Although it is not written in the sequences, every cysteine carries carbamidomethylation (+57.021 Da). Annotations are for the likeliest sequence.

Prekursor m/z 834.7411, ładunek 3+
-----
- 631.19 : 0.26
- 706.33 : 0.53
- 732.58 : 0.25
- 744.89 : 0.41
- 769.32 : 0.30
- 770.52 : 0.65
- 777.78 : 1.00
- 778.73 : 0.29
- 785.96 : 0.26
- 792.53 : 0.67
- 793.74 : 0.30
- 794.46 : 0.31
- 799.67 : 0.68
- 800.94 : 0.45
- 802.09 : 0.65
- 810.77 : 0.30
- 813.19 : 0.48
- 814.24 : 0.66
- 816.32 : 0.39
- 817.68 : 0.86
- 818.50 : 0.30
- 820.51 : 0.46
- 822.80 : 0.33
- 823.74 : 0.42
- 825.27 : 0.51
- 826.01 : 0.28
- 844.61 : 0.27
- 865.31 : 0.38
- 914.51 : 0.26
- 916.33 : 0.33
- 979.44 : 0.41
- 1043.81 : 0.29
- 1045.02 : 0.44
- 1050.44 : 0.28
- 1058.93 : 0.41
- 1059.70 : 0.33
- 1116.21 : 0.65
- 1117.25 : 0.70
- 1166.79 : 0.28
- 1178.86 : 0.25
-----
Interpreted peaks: 631.19 [y(6)], 817.68 [y(7)], 916.33 [y(8)], 732.58 [y(12)²⁺], 800.94 [y(13)²⁺], 865.31 [y(14)²⁺], 914.51 [y(15)²⁺], 1058.93 [y(18)²⁺], 706.33 [y(18)³⁺], 1116.21 [y(19)²⁺], 1043.81 [b(18)²⁺], 1178.86 [b(21)²⁺], 818.50 [y(7) 13C]
Assignment: TAVDCGAVKHCQQMVWSKPTAK (very strong)
Elemental formula: C106H172N32O32S3
Theoretical neutral mass: 2501.1978 Da
Intensity explained: 30%
Cleavages seen: 11 of 21
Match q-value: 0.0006
Protein match: Prosaposin (Psap, Q61207)
Protein's organism: Mus musculus
Measured neutral mass: 2501.201 Da

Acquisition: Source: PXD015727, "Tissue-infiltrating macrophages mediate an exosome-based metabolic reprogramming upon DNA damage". The origin of the sample is Mus musculus. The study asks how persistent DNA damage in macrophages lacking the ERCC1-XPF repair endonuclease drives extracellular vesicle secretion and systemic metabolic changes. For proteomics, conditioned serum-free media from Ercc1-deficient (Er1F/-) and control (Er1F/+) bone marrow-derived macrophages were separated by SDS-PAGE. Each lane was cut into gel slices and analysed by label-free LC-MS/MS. Sample details: run type: fraction series; material: bone marrow-derived macrophage conditioned medium; medium: serum-free medium; time: 24 hours culture; extract: SDS-PAGE gel slices, in-gel trypsin digest. The protein sample was treated with trypsin for digestion. Note that the instrument was LTQ Orbitrap. Expect fragment mass errors of up to 0.5 m/z.